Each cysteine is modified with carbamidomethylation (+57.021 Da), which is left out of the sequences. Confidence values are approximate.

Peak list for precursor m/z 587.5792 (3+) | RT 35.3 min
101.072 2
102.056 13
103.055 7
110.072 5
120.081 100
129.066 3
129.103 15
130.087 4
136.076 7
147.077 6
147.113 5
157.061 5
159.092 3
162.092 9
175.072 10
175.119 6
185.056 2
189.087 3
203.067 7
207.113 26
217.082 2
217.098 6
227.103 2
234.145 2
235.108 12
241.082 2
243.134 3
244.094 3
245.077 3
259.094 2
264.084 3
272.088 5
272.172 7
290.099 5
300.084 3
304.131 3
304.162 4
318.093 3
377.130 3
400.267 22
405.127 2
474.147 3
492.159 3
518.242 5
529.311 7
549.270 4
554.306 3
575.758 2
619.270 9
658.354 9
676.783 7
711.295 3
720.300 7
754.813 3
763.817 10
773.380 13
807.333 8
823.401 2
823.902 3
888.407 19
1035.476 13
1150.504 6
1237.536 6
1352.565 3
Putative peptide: FSSSDSDFDDEEPRK
Match confidence: near certain
Other possibilities: none in contention
Modified residues: none
Formula: C73H105N19O32
Precursor mass error: -0.9 ppm
Cleavages seen: 13 of 14
Protein: F-BAR domain only protein 1 (FCHO1, O14526)
Precursor neutral mass: 1759.716 Da
Order not shown by the fragments: P13-R14
Peak labels:
102.056 → immonium E
120.081 → immonium F
129.103 → y1-H2O
130.087 → y1-NH3
147.077 → int SS-CO
147.113 → y1
157.061 → int SS-H2O
175.072 → int SS
185.056 → int SD-H2O
203.067 → int SD
207.113 → a2
217.082 → int DE-CO
217.098 → b2-H2O
227.103 → int EP
235.108 → b2
241.082 → int EE-H2O
245.077 → int DE
259.094 → int EE
272.088 → int SSD-H2O
290.099 → int SSD
300.084 → int DSD-H2O
304.131 → b3-H2O
318.093 → int DSD
377.130 → int SSSD
400.267 → y3
405.127 → int SDSD
518.242 → y8²⁺
529.311 → y4
575.758 → y9²⁺
619.270 → y10²⁺
658.354 → y5
676.783 → y11²⁺
711.295 → y12-H2O²⁺
720.300 → y12²⁺
754.813 → y13-H2O²⁺
763.817 → y13²⁺
773.380 → y6
807.333 → y14²⁺
888.407 → y7
1035.476 → y8
1150.504 → y9
1237.536 → y10
1352.565 → y11

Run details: Sample origin: Homo sapiens. Conditions of this sample: material: bladder tissue; method: LC-MS/MS, Q Exactive HF. Proteins were digested with trypsin. These are HCD spectra.